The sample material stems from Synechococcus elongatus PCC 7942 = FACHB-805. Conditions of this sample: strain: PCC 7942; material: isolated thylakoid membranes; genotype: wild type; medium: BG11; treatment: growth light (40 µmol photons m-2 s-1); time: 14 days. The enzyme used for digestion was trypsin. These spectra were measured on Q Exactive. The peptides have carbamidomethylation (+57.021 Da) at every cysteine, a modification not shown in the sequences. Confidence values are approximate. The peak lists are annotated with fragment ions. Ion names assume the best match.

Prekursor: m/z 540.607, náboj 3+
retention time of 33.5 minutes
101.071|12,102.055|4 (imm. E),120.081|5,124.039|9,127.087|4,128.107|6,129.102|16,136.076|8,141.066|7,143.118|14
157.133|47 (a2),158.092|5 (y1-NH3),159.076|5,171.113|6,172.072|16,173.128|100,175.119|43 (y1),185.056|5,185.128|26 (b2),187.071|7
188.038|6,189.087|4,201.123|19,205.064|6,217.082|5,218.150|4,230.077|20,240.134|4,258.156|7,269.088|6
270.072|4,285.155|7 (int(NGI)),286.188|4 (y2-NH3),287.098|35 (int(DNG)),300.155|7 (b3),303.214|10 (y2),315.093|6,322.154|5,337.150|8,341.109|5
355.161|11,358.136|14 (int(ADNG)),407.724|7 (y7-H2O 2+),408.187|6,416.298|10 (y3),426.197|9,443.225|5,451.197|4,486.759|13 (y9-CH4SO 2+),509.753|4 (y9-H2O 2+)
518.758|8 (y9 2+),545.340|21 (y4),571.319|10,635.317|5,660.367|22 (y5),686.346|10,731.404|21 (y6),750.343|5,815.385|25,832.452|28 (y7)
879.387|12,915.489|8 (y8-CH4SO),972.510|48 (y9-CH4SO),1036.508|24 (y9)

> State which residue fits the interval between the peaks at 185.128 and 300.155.
Observed 115.027, residue mass 115.027, matched to aspartate (D).

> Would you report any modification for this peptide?
Yes: oxidation on M8.

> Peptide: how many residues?
A total of 15 residues.

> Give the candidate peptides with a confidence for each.
* IADNGIGM[Oxidation]TADEIKR | 99%

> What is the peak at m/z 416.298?
m/z: 416.298 | Ion: y3 | Description: the last 3 residues (IKR), charge 1+